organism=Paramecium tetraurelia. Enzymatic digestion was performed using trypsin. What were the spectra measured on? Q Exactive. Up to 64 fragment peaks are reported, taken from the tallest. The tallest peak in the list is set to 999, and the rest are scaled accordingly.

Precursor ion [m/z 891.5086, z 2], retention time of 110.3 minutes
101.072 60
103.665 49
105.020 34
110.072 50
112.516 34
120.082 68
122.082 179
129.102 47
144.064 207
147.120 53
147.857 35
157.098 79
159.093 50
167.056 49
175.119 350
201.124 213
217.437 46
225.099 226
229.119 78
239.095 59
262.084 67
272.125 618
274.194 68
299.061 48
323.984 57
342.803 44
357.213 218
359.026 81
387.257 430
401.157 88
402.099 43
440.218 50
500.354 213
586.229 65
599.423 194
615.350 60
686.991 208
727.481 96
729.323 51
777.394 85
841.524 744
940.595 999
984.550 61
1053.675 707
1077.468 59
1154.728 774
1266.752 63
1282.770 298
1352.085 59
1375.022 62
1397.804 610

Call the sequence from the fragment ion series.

Since the precursor at m/z 891.5086 has charge 2+, its neutral mass is 1781.003 Da.

y series, C-terminal end first, starting from the mass of water plus a proton (19.018):
y1 175.119: +156.101 = R
y? 500.354: +325.235 = an unresolved gap
y? 599.423: +99.069 = V
y? 727.481: +128.058 = Q
y? 841.524: +114.043 = N
y? 940.595: +99.071 = V
y? 1053.675: +113.080 = L/I
y? 1154.728: +101.053 = T
y? 1282.770: +128.042 = Q
y? 1397.804: +115.034 = D
MH+ minus the last y ion: 384.21 = an unresolved gap

Here is the b series, read from the N-terminus and starting from a proton (1.007):
b? 157.098: +156.091 = a gap that may be R, or G + V (this step gives no order)
b? 272.125: +115.027 = D

Joining the ladders at b 272.125 and y 1397.804: 113.09 = L/I

Putting the steps together: {156.091}DLDQTLVNQV{325.235}R. This is not a full sequence. Leu and Ile weigh the same, so both are written L.

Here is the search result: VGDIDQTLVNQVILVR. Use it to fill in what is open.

156.091 Da is VG, whose residues add up to 156.090.
325.235 Da is ILV, whose residues add up to 325.237.
Peptide mass: 1781.005 Da (calculated).

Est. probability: 0.99
Interpreted peaks: 175.119 [y1] | 500.354 [y4] | 599.423 [y5] | 727.481 [y6] | 841.524 [y7] | 940.595 [y8] | 1053.675 [y9] | 1154.728 [y10] | 1282.770 [y11] | 1397.804 [y12] | 157.098 [b2] | 272.125 [b3] | 129.102 [a2] | 201.124 [internal-DI-CO] | 229.119 [internal-DI] | 101.072 [imm(Q)]